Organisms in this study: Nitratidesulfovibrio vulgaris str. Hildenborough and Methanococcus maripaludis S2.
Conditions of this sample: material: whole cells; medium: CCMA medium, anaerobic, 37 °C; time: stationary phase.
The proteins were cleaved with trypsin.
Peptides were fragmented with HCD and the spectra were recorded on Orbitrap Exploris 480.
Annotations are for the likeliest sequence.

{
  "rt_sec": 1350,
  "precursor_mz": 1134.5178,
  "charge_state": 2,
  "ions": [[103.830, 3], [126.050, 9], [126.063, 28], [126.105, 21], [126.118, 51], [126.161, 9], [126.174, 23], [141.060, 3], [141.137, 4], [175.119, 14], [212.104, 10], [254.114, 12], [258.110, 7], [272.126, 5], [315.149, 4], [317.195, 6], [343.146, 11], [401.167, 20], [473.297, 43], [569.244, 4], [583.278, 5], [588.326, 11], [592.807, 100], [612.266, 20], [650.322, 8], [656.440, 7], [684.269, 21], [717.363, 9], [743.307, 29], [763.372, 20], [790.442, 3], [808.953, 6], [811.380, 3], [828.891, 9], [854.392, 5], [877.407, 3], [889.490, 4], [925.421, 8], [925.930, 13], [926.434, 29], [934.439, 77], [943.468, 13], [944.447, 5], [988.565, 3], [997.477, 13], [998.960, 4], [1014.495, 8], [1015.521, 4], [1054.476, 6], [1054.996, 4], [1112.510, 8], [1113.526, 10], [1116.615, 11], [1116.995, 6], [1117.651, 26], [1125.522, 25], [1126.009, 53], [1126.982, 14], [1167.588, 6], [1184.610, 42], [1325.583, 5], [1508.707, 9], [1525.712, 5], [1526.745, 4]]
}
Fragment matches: [(592.807, "y11^2"), (934.439, "y17^2"), (1126.009, "precursor-17^2"), (473.297, "y4"), (1184.610, "y11"), (926.434, "y8-17"), (743.307, "b6"), (1125.522, "precursor-18^2"), (684.269, "int. PNMPED"), (401.167, "b3"), (612.266, "b5"), (763.372, "y14^2"), (175.119, "y1"), (925.930, "y17-17^2"), (997.477, "y9-17"), (943.468, "y8"), (254.114, "b2-18"), (588.326, "y5"), (343.146, "int. PNM"), (212.104, "int. PN"), (1508.707, "y14-17"), (828.891, "y15^2"), (717.363, "y6"), (1014.495, "y9"), (650.322, "y12^2"), (258.110, "int. QE"), (317.195, "y3"), (1054.476, "y19-17^2"), (1167.588, "y11-17"), (583.278, "int. PEDAVA"), (1325.583, "b12"), (272.126, "b2"), (998.960, "y18^2"), (569.244, "int. PNMPE"), (877.407, "y16-17^2")]
Sequences that fit:
1) [+42.0106]-TQEPNMPEDAVAPEEDRAAR	very strong, 99%
Modified residues: acetylation on the N-terminus | Chemical formula: C92H146N28O37S | Cleavages seen: 13 of 19 | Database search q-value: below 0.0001 | Protein: ATP-dependent RNA helicase, DEAD/DEAH box family (DVU_3088, Q726L8) | Organism: Nitratidesulfovibrio vulgaris | Neutral mass: 2267.021 Da | Order not shown by the fragments: T1-Q2, P4-N5, P7-E8, A10-V11, P13-E14